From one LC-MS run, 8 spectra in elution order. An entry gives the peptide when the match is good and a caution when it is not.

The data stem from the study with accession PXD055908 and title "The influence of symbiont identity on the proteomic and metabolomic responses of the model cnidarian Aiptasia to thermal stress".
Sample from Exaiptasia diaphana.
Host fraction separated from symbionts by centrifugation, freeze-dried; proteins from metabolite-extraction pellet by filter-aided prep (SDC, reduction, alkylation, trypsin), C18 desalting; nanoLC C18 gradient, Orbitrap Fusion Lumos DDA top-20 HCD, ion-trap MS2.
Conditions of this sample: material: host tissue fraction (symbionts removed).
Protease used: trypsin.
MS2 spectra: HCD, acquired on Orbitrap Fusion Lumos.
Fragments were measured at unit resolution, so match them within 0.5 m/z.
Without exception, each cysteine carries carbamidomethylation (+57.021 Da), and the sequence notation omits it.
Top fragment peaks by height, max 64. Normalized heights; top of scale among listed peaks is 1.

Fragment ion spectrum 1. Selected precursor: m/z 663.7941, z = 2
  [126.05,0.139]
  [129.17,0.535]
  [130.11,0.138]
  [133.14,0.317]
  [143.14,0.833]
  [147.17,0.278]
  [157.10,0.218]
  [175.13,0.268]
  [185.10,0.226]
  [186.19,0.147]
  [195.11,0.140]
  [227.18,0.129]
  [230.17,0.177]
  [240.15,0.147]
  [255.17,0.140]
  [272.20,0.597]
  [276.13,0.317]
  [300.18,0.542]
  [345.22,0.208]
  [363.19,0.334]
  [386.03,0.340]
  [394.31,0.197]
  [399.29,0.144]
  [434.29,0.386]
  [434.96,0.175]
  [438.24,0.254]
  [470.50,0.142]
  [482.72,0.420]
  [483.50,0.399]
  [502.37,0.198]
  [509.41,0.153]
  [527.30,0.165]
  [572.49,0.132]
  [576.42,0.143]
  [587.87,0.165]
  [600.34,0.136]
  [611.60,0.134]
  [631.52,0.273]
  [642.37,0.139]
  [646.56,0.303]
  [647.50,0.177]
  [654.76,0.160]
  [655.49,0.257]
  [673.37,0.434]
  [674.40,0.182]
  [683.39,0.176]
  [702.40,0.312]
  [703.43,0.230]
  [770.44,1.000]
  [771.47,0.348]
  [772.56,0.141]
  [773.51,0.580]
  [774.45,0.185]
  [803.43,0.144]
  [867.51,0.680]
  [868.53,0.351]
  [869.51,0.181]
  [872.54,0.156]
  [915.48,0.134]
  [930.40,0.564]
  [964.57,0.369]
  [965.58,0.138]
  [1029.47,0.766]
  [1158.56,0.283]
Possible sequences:
1. CDSPPPPPACTK (almost certain, 99%)
Modifications: only the fixed ones; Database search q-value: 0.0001; Species: Exaiptasia diaphana; Measured neutral mass: 1325.574 Da; Stretches of unproven order: C1-D2, P8-T11
Interpreted peaks:
mz,ion
147.17,y1+
576.42,y5+
673.37,y6+
770.44,y7+
386.03,y7++
867.51,y8+
434.29,y8++
964.57,y9+
482.72,y9++
276.13,b2+
363.19,b3+
129.17,y1-H2O+
230.17,y2-H2O+
345.22,b3-H2O+
133.14,a1+
654.76,p-H2O++
674.40,y6+ 13C
771.47,y7+ 13C
868.53,y8+ 13C
965.58,y9+ 13C

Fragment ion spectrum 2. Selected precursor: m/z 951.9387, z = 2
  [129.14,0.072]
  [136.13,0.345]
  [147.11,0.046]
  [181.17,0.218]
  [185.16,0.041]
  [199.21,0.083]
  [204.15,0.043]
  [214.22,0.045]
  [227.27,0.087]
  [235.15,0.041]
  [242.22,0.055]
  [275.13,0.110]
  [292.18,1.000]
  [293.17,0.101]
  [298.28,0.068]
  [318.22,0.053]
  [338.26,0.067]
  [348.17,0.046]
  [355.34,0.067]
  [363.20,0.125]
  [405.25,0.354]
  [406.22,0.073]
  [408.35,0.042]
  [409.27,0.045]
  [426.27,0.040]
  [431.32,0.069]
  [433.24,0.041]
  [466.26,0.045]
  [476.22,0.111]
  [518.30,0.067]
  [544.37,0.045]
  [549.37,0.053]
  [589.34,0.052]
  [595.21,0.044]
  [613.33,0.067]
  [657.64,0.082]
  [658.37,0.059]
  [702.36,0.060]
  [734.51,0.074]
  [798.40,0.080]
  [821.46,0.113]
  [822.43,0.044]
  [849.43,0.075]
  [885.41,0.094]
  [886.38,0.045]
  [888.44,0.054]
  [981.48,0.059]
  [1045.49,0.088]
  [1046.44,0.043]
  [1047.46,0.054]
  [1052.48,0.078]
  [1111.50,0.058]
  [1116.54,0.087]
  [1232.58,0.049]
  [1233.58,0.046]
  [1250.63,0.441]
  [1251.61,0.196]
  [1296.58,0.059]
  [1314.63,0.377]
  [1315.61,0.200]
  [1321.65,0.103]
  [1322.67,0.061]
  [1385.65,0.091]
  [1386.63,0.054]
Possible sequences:
1. YQILAPTACSGQFM(+15.99)DGK (almost certain, 99%)
Modifications: oxidation on M14; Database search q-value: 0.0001; Measured neutral mass: 1901.863 Da; Stretches of unproven order: Y1-Q2, P6-T7, G11-Q12, M14-D15
Interpreted peaks:
mz,ion
147.11,y1+
204.15,y2+
466.26,y4+
613.33,y5+
798.40,y7+
885.41,y8+
1045.49,y9+
1116.54,y10+
1314.63,y12+
657.64,y12++
1385.65,y13+
292.18,b2+
405.25,b3+
518.30,b4+
589.34,b5+
129.14,y1-H2O+
1296.58,y12-H2O+
275.13,b2-NH3+
406.22,b3+ 13C
886.38,y8+ 13C
1046.44,y9+ 13C
1315.61,y12+ 13C
1386.63,y13+ 13C

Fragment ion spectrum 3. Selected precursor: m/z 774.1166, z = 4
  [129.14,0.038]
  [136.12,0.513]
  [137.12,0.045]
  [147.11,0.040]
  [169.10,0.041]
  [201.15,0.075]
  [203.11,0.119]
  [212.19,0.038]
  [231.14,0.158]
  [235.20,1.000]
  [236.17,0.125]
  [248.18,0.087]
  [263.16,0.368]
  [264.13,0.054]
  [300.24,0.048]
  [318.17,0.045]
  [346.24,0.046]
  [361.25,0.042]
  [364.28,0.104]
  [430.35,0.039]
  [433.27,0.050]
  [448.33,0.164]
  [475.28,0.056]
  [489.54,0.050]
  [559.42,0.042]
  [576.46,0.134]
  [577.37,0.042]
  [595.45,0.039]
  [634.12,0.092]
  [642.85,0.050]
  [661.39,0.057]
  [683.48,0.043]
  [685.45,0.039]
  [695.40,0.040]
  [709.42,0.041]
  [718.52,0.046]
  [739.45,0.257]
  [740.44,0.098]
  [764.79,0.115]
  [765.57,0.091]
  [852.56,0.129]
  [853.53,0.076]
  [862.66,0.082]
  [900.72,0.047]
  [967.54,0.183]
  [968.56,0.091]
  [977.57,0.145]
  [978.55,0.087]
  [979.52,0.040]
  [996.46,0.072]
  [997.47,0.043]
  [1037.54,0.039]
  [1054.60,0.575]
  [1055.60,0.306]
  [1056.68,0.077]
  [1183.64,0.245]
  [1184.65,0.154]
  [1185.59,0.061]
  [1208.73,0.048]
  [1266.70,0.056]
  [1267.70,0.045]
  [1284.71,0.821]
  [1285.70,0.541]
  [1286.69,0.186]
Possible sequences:
1. QNHQKTCKCIPLTCVNNGCYQQLTK (more likely than not, 75%)
Measured neutral mass: 3092.437 Da
Interpreted peaks:
mz,ion
147.11,y1+
248.18,y2+
361.25,y3+
129.14,y1-H2O+
231.14,y2-NH3+
1284.71,y21-H2O++
709.42,a6+
136.12,immonium Y

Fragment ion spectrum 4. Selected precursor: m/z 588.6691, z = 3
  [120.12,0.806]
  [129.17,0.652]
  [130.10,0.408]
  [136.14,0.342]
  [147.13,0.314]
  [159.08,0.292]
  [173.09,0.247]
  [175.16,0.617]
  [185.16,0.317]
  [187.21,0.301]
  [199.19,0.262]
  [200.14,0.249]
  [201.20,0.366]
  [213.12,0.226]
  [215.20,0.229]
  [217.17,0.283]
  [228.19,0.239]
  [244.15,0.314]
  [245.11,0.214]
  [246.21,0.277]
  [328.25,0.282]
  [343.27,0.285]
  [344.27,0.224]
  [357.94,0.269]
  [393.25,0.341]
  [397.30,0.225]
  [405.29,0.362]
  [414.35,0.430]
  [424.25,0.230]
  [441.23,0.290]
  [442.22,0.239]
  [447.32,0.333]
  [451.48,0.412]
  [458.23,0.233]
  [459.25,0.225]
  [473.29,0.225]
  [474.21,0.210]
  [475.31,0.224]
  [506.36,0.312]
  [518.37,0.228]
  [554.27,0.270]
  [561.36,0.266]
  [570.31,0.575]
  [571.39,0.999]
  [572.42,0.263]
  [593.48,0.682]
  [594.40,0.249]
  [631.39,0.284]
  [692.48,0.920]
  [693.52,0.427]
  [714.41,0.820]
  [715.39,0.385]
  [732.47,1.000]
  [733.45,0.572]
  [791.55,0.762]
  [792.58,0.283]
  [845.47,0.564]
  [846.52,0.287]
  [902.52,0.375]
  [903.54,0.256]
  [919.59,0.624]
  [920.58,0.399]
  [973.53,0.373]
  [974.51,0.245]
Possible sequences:
1. KFEPETIQVVSLFVK (almost certain, 99%)
Modifications: none; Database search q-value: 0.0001; Species: Exaiptasia diaphana; Measured neutral mass: 1762.985 Da; Stretches of unproven order: K1-E3, P4-E5
Interpreted peaks:
mz,ion
147.13,y1+
246.21,y2+
393.25,y3+
506.36,y4+
593.48,y5+
692.48,y6+
791.55,y7+
919.59,y8+
405.29,b3+
631.39,b5+
732.47,b6+
845.47,b7+
973.53,b8+
129.17,y1-H2O+
228.19,y2-H2O+
714.41,b6-H2O+
120.12,immonium F
594.40,y5+ 13C
693.52,y6+ 13C
715.39,b6-H2O+ 13C
733.45,b6+ 13C
792.58,y7+ 13C
846.52,b7+ 13C
920.58,y8+ 13C
974.51,b8+ 13C

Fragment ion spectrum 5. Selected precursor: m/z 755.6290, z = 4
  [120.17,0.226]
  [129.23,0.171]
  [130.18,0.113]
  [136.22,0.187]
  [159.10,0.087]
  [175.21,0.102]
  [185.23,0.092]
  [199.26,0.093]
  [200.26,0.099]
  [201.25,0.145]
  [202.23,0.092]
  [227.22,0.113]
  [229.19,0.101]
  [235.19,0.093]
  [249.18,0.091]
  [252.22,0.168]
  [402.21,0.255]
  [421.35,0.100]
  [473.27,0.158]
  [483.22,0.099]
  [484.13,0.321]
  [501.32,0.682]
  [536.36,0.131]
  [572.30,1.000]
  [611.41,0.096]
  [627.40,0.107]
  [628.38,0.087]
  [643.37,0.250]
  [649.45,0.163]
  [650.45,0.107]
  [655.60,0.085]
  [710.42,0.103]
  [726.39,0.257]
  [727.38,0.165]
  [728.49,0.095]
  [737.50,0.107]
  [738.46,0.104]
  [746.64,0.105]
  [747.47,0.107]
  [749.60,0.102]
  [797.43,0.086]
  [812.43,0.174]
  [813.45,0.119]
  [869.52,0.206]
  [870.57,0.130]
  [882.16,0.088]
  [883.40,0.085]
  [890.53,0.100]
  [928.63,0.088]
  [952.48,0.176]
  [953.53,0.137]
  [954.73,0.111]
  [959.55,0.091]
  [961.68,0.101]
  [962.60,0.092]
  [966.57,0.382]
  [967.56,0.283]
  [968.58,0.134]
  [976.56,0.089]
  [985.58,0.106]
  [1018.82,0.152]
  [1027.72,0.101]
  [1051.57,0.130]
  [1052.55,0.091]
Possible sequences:
1. NHPYDVPEVISFKIDQGNPGYLDFVR (almost certain, 99%)
Modifications: none; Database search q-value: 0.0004; Species: Exaiptasia diaphana; Measured neutral mass: 3018.487 Da; Stretches of unproven order: N1-H2, P3-D5, P7-E8, S11-K13, I14-N18, F24-V25
Interpreted peaks:
mz,ion
175.21,y1+
421.35,y3+
536.36,y4+
649.45,y5+
812.43,y6+
869.52,y7+
966.57,y8+
484.13,y8++
747.47,y13++
928.63,y16++
252.22,b2+
627.40,b5+
726.39,b6+
952.48,b8+
1051.57,b9+
1027.72,b18++
235.19,b2-NH3+
961.68,b17-H2O++
120.17,immonium F
136.22,immonium Y
870.57,y7+ 13C
953.53,b8+ 13C
967.56,y8+ 13C
1052.55,b9+ 13C

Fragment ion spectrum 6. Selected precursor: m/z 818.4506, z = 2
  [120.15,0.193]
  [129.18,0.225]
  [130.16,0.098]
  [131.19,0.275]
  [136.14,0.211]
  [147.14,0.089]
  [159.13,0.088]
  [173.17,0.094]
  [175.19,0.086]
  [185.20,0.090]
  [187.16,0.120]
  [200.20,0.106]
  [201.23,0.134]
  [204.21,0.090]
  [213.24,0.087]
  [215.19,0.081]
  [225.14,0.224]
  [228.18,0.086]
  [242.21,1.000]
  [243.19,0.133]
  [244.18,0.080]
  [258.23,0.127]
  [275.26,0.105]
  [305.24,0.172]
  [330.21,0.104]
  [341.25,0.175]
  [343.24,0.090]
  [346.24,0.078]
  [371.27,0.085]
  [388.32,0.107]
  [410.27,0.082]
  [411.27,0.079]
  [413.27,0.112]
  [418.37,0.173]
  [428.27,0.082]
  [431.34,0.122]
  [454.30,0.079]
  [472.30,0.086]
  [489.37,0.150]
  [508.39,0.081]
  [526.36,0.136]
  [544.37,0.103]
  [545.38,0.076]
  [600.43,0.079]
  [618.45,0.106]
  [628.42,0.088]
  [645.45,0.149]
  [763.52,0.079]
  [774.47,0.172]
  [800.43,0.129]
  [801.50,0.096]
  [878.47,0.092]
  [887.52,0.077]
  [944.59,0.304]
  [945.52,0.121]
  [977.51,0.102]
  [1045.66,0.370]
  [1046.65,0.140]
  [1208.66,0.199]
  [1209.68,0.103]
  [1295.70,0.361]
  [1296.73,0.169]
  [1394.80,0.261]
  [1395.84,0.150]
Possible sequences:
1. LQVSYTGLENILTGK (almost certain, 99%)
Modifications: none; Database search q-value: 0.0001; Species: Exaiptasia diaphana; Measured neutral mass: 1634.887 Da; Stretches of unproven order: L1-Q2, N10-I11
Interpreted peaks:
mz,ion
147.14,y1+
204.21,y2+
305.24,y3+
418.37,y4+
645.45,y6+
774.47,y7+
887.52,y8+
944.59,y9+
1045.66,y10+
1208.66,y11+
1295.70,y12+
1394.80,y13+
242.21,b2+
341.25,b3+
428.27,b4+
129.18,y1-H2O+
187.16,y2-NH3+
628.42,y6-NH3+
225.14,b2-NH3+
410.27,b4-H2O+
136.14,immonium Y
945.52,y9+ 13C
1046.65,y10+ 13C
1209.68,y11+ 13C
1296.73,y12+ 13C
1395.84,y13+ 13C

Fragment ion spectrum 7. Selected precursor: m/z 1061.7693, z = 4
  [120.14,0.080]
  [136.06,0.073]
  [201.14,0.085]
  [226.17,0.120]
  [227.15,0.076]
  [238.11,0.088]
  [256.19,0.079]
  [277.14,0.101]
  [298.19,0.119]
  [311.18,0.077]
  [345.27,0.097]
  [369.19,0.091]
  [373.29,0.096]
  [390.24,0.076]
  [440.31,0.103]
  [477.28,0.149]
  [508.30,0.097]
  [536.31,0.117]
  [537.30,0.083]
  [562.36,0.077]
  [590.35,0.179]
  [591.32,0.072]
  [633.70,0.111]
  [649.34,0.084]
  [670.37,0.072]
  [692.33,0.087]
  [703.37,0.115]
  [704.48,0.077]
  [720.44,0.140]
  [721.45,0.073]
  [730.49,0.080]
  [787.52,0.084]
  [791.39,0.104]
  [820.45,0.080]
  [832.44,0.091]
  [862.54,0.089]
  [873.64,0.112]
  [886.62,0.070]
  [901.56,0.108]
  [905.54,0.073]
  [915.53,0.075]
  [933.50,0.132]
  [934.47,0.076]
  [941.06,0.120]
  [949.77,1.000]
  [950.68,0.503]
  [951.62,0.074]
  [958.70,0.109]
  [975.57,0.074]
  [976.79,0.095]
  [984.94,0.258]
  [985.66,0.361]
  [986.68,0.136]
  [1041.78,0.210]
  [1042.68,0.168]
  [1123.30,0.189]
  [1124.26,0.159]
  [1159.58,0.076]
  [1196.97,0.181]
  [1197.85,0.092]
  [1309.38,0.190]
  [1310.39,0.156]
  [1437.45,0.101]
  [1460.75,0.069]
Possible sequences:
1. AEFEIIETPAEAAPSAPGAFYIAPPEDGSRPGSFFVNTYK (highly likely, 90%)
Modifications: none; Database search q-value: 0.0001; Species: Exaiptasia diaphana; Measured neutral mass: 4243.048 Da; Stretches of unproven order: A1-E2, F3-E4, P9-A16, P17-A19, P24-D27, G28-R30, P31-K40
Interpreted peaks:
mz,ion
1159.58,y10+
730.49,y13++
949.77,y17++
984.94,y18++
1041.78,y19++
1123.30,y20++
1196.97,y21++
1309.38,y24++
201.14,b2+
477.28,b4+
590.35,b5+
703.37,b6+
832.44,b7+
933.50,b8+
508.30,y4-NH3+
915.53,b8-H2O+
562.36,a5+
905.54,a8+
120.14,immonium F
136.06,immonium Y
591.32,b5+ 13C
934.47,b8+ 13C

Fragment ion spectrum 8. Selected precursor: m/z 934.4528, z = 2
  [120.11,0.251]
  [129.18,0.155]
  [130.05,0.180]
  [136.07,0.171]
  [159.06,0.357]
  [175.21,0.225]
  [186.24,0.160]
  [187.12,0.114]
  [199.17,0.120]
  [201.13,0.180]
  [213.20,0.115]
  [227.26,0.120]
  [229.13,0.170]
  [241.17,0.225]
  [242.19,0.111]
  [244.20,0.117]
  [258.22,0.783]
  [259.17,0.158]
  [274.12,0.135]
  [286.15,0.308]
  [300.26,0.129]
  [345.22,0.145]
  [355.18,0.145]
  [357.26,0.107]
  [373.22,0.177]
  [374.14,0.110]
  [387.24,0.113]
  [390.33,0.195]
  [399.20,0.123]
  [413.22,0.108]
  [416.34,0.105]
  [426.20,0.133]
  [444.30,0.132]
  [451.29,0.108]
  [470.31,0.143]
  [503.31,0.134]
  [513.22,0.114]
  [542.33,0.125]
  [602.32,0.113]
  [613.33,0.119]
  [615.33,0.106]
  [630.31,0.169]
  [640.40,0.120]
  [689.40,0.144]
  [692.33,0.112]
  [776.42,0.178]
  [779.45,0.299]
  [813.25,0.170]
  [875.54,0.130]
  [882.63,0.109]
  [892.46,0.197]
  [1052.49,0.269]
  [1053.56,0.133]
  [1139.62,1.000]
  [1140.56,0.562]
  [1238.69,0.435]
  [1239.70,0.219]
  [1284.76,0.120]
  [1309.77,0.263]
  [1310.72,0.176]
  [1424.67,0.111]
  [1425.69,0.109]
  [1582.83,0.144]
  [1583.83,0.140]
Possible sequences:
1. WVSADAVSCLSQLFER (almost certain, 99%)
Modifications: only the fixed ones; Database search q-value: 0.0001; Measured neutral mass: 1866.891 Da; Stretches of unproven order: W1-V2, Q12-L13, F14-E15
Interpreted peaks:
mz,ion
175.21,y1+
451.29,y3+
692.33,y5+
779.45,y6+
892.46,y7+
1052.49,y8+
1139.62,y9+
1238.69,y10+
1309.77,y11+
1424.67,y12+
1582.83,y14+
286.15,b2+
373.22,b3+
444.30,b4+
630.31,b6+
875.54,y7-NH3+
355.18,b3-H2O+
426.20,b4-H2O+
258.22,a2+
345.22,a3+
416.34,a4+
602.32,a6+
120.11,immonium F
1053.56,y8+ 13C
1140.56,y9+ 13C
1239.70,y10+ 13C
1310.72,y11+ 13C
1425.69,y12+ 13C
1583.83,y14+ 13C